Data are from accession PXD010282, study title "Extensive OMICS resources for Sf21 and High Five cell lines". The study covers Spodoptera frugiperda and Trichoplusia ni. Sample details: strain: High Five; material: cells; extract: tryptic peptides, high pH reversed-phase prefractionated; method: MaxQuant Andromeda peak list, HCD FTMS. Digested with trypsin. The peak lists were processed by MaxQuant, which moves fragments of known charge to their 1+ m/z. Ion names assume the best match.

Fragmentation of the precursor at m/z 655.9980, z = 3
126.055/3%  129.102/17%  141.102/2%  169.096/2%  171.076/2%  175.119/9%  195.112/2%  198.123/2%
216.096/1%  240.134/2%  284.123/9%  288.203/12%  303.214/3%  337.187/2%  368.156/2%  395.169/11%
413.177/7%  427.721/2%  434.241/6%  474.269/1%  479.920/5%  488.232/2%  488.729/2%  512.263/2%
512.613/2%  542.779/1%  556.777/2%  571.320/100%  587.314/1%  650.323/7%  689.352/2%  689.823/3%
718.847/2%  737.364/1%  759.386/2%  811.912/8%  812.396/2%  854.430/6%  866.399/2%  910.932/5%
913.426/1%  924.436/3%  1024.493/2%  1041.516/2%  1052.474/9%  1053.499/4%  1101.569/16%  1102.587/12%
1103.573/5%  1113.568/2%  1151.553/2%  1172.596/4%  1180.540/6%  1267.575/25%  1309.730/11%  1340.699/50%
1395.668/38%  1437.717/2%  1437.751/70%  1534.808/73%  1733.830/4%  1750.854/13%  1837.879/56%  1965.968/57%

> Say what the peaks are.
175.12 (y1) | 198.12 (b2-H2O) | 240.13 (int. APA) | 284.12 (int. PAD) | 288.20 (y2) | 427.72 (y8++) | 474.27 (y4) | 512.26 (b4-H2O) | 556.78 (b9++) | 571.32 (y5) | 650.32 (precursor-NH3+++) | 689.82 (b12-NH3++) | 718.85 (y13++) | 811.91 (y14++) | 854.43 (y8) | 910.93 (y16-NH3++) | 1024.49 (b8-NH3) | 1041.52 (b8) | 1151.55 (y11) | 1395.67 (b12) | 1733.83 (y15-NH3) | 1750.85 (y15) | 1837.88 (y16) | 1965.97 (precursor)

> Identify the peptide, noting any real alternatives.
#1 KSQWERPEAPADPGEIR [secure, 99%]

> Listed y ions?
y1, y2, y4, y5, y8, y11, y13, y14, y15 and y16.

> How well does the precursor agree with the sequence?
The error is +0.9 ppm, given a calculated m/z of 655.9974.

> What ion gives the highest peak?
m/z: 571.320 | Ion: y5 | Description: the last 5 residues (PGEIR), charge 1+